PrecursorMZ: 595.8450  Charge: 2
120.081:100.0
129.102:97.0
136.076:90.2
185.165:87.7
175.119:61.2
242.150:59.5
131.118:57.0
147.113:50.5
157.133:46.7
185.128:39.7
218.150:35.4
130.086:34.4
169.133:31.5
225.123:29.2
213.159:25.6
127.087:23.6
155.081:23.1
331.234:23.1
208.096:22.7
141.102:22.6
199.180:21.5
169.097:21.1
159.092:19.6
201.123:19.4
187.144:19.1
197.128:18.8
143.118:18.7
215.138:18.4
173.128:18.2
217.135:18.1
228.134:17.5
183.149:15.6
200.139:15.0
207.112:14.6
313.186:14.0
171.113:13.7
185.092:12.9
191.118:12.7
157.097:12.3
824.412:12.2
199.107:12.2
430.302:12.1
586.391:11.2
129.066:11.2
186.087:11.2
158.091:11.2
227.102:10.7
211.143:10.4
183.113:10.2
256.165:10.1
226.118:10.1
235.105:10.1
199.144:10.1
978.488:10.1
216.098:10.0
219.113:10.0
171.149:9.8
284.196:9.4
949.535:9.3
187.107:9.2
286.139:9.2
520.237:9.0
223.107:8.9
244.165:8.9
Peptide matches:
  LQAYEGVVIAK 99%
Formula: C55H91N13O16; Mass error: +4.0 ppm; Protein: Large ribosomal subunit protein bL19 (rplS, A0A080LRH7); Protein positions: 42-52
Matched peaks:
- y1, 147.113
- y2, 218.150
- y3, 331.234
- y4, 430.302
- y6, 586.391
- y9, 949.535
- b2, 242.150
- b3, 313.186
- y1-H2O, 129.102
- y1-NH3, 130.086
- y2-H2O, 200.139
- y2-NH3, 201.123
- b2-NH3, 225.123
- int(GVV), 256.165
- int(VIA), 284.196
- int(EGV), 286.139
- immonium Y, 136.076

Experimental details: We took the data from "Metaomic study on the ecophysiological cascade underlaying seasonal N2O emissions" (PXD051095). Experimental condition: organism: wastewater treatment plant microbial community; extract: total protein, tryptic peptides. The digestion used trypsin. Instrument: Q Exactive Plus, HCD.